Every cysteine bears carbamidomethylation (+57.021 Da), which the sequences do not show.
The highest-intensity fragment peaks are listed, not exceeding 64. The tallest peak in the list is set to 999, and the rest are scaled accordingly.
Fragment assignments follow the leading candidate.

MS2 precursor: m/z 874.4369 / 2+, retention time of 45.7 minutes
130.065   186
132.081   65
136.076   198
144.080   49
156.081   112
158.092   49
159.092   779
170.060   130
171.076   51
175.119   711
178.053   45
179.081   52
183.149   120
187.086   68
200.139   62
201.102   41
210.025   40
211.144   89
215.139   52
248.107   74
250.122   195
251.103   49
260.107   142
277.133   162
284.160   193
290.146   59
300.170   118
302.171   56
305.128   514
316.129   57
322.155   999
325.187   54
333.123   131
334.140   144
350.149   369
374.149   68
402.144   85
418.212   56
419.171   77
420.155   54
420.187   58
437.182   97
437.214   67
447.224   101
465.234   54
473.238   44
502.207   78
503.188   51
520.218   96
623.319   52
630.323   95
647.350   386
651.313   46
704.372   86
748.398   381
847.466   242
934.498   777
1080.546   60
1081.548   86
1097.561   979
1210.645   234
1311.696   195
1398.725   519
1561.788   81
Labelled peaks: 136.08 (Imm-Y), 158.09 (y1-NH3), 159.09 (Imm-W), 175.12 (y1), 183.15 (PI-CO internal), 211.14 (PI internal), 215.14 (TL internal), 251.10 (YS internal), 284.16 (STL-H2O internal), 290.15 (y2), 302.17 (STL internal), 322.16 (a2), 350.15 (b2), 419.17 (b3-H2O), 420.19 (y3-NH3), 437.18 (b3), 437.21 (y3), 465.23 (YSTL internal), 473.24 (PIFD internal), 520.22 (b4-H2O), 623.32 (a5), 630.32 (y5-NH3), 647.35 (y5), 651.31 (b5), 748.40 (y6), 847.47 (y7), 934.50 (y8), 1097.56 (y9), 1210.65 (y10), 1311.70 (y11), 1398.73 (y12), 1561.79 (y13)
Best candidate: WYSTLYSVTPIFDR
Est. probability: 99%
Mods: none | Precursor error: -1.4 ppm | Share of listed intensity explained: 72% | Cleavages seen: 12 of 13 | Order not fixed by the main ion series: P10-I11

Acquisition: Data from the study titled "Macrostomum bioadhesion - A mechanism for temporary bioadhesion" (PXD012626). This sample is of Macrostomum lignano origin. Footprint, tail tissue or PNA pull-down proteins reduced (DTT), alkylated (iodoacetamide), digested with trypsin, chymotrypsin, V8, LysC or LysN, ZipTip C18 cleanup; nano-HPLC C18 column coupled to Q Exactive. Conditions of this sample: strain: DV1; material: adhesive footprints. Digestion protease: trypsin. Mass spectrometer: Q Exactive. Fragmentation method: HCD.